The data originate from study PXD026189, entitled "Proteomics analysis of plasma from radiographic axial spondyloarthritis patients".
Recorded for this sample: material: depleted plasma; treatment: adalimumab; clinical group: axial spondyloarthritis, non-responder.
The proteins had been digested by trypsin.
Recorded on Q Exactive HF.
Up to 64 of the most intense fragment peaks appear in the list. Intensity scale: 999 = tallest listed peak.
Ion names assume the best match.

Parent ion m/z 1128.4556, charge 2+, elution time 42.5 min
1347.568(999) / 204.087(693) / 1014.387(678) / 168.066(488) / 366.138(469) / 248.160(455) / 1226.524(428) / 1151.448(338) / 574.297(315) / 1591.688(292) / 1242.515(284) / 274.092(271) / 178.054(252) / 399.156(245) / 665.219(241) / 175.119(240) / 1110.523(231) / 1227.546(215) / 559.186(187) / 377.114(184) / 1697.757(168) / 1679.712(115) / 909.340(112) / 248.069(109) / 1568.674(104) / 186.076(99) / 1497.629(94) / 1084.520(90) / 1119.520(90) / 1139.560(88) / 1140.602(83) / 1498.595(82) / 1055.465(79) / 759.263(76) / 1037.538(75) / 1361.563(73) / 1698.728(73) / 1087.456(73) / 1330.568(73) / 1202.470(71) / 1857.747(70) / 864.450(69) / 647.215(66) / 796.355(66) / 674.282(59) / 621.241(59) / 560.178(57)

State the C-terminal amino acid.
Lysine (K).

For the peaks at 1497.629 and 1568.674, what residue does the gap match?
The two peaks differ by 71.045; this matches alanine (A), residue mass 71.037.

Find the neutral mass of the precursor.
2254.897 Da, the result of (m/z minus 1.00728) times 2.

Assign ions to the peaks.
248.07 is b2; 248.16 is y2; 377.11 is b3; 399.16 is y3; 559.19 is y4; 560.18 is b5-H2O; 647.22 is b6-H2O; 665.22 is b6; 674.28 is y12++; 759.26 is y6; 796.36 is y14++; 909.34 is b8; 1014.39 is y9; 1087.46 is b10-H2O; 1151.45 is y10; 1242.52 is b11; 1347.57 is y12; 1497.63 is b14; 1568.67 is b15; 1591.69 is y14; 1679.71 is b16-H2O; 1857.75 is b17

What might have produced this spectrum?
SC[Carbamidomethyl]ESNSPFPVHPGTAEC[Carbamidomethyl]C[Trioxidation]TK, probability 90%